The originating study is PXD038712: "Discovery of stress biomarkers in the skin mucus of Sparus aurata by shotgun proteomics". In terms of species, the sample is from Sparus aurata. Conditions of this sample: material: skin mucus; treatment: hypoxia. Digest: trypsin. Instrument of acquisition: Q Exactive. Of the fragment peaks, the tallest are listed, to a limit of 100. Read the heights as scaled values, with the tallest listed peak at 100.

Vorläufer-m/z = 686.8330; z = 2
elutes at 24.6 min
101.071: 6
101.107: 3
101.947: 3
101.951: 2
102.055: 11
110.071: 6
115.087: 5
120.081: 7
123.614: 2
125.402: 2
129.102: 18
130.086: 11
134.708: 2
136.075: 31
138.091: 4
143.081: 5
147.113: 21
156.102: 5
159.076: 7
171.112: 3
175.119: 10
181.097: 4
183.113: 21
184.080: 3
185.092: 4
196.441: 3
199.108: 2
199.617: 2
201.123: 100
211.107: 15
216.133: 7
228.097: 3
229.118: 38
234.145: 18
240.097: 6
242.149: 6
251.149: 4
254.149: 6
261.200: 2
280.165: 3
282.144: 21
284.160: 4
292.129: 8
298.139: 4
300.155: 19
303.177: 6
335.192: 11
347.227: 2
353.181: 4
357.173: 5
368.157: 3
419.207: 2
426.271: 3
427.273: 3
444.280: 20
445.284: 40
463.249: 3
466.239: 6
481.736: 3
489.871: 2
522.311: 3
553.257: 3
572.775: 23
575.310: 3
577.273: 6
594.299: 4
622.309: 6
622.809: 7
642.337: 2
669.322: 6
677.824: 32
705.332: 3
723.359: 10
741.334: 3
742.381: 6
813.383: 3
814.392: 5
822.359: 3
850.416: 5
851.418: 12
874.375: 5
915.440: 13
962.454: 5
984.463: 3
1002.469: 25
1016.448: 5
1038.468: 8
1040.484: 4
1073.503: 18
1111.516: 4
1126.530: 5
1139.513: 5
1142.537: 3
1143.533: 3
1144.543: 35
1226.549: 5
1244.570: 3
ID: EVAASTESLQTSK and a sodium ion in place of a proton (+21.982 Da), position not fixed by the fragments
Assignment confidence: fairly high, 90%
Protein match: Keratin 15 (krt94, A0A671TYG0)
Protein positions: 315-327
Taxon: Sparus aurata
Precursor neutral mass: 1371.651 Da
Fragment matches: 101.071 is Q immonium; 101.107 is K immonium; 102.055 is a1; 115.087 is AA-CO internal; 129.102 is y1-H2O; 130.086 is y1-NH3; 143.081 is AA internal; 147.113 is y1; 159.076 is AS internal; 171.112 is VA internal; 201.123 is a2; 211.107 is b2-H2O; 216.133 is y2-H2O; 229.118 is b2; 234.145 is y2; 242.149 is LQ internal; 282.144 is b3-H2O; 300.155 is b3; 335.192 is y3; 353.181 is b4-H2O; 463.249 is y4; 572.775 is y11^2; 622.309 is y12^2; 622.809 is y12^2 13C; 677.824 is precursor-H2O^2; 814.392 is y7; 915.440 is y8; 984.463 is y9-H2O; 1002.469 is y9; 1038.468 is b10; 1073.503 is y10; 1111.516 is a11; 1126.530 is y11-H2O; 1139.513 is b11; 1144.543 is y11; 1226.549 is b12